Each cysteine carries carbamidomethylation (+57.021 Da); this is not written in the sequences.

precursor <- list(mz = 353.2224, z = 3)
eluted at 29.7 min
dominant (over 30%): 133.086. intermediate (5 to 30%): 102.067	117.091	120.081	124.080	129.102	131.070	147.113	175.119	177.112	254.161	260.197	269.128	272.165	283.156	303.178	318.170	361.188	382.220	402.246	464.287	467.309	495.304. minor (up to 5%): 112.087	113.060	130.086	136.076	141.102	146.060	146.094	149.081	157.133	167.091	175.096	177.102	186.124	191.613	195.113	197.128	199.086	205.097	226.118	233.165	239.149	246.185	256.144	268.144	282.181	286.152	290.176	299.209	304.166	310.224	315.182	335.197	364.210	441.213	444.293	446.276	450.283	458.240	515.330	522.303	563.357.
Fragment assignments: 147.113 is y1 +K, 260.197 is y2 +L, 464.287 is y4 +GF, 563.357 is y5 +V, 282.181 is y5++, 254.161 is b2 +RP, 382.220 is b3 +Q, 191.613 is b3++, 495.304 is b4 +I, 129.102 is y1-H2O, 130.086 is y1-NH3, 446.276 is y4-H2O, 364.210 is b3-H2O, 239.149 is b4-H2O++, 467.309 is a4, 112.087 is imm. R-NH3, 120.081 is imm. F
Candidate: RPQIVGFLK
Estimated confidence: 99%
Molecular formula: C50H84N14O11
Theoretical neutral mass: 1056.6444 Da
Explained intensity: 24%
Bonds covered: 6 of 8
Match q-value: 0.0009
Protein: Ribosomal RNA-processing protein 42 (Rrp42, Q29QQ9)
Location: 288-296
Protein's organism: Drosophila melanogaster
Observed mass: 1056.645 Da

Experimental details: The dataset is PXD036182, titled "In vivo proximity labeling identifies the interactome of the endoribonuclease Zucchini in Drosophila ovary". Biological source: Drosophila melanogaster. Sample conditions: material: ovary; extract: streptavidin-enriched biotinylated peptides. The protease here was trypsin. MS/MS on Orbitrap Eclipse, fragmentation by HCD.